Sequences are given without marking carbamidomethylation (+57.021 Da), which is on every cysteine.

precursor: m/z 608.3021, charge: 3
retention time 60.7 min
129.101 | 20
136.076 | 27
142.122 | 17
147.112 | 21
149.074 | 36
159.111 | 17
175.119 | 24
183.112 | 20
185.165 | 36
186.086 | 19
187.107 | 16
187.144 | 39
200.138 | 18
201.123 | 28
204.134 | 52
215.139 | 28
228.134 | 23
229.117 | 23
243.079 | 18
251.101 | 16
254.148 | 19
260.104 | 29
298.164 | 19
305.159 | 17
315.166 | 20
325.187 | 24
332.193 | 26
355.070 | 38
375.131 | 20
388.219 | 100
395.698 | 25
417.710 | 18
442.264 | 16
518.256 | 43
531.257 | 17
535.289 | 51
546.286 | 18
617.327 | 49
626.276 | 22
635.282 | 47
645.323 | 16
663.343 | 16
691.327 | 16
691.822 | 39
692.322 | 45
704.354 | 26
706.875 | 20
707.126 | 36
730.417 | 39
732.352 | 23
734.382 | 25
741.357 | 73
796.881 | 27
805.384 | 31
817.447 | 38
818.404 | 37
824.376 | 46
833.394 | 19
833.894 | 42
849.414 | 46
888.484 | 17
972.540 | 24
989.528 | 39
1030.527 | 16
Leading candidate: ITQVIGPVIDAQFPSGK + an iron(III) ion in place of three protons (+52.911 Da) (site open)
Reliability: good, 90%
From protein: ATP synthase subunit beta (atpD, P26527)
Organism: Synechocystis sp.
Neutral mass: 1821.884 Da
Marked peaks: {"y_4+": 388.219, "y_2+": 204.134, "y_5+": 535.289, "y_5-NH3+": 518.256, "a_2+": 187.144, "b_2+": 215.139, "y_7+": 734.382, "b_3-H2O+": 325.187, "y_1+": 147.112, "y_1-H2O+": 129.101, "internal GPV": 254.148, "y_6+": 663.343, "y_13++": 691.327, "y_2-NH3+": 187.107, "b_4+": 442.264, "y_6-H2O+": 645.323}

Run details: The analysed material came from Synechocystis sp. PCC 6803 substr. GT-S. Sample details: treatment: BS3 chemical cross-linking. Proteins were cut into peptides with trypsin. Spectrometer: Q Exactive HF.